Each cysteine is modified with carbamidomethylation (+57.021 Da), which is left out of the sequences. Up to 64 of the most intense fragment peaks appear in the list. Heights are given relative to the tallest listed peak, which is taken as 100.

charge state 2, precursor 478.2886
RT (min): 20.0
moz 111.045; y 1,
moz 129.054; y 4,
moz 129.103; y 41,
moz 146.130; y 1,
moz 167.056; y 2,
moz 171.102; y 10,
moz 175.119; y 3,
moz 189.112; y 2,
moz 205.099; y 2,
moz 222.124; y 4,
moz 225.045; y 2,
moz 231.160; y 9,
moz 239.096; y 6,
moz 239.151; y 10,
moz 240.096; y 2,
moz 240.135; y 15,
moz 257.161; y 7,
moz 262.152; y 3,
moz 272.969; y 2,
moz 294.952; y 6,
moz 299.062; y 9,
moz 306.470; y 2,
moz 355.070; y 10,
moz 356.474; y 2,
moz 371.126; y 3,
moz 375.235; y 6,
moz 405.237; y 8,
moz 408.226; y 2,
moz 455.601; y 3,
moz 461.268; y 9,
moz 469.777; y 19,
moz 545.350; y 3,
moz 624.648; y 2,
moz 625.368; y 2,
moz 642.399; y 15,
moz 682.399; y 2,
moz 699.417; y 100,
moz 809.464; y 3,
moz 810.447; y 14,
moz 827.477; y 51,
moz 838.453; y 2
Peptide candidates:
* KQGPGLLSR, firm, 99%
PTMs: none; Mass error: +1.7 ppm; Explained intensity: 64%; Protein's organism: Homo sapiens; Precursor neutral mass: 954.563 Da
Matched peaks: 175.119 [y1+], 262.152 [y2+], 375.235 [y3+], 642.399 [y6+], 699.417 [y7+], 827.477 [y8+], 257.161 [b2+], 625.368 [y6-NH3+], 809.464 [y8-H2O+], 810.447 [y8-NH3+], 405.237 [y8-H2O++], 239.151 [b2-H2O+], 240.135 [b2-NH3+], 469.777 [p-NH3++]

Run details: The origin of the sample is Homo sapiens. Protease used: trypsin. Precursors were fragmented using HCD.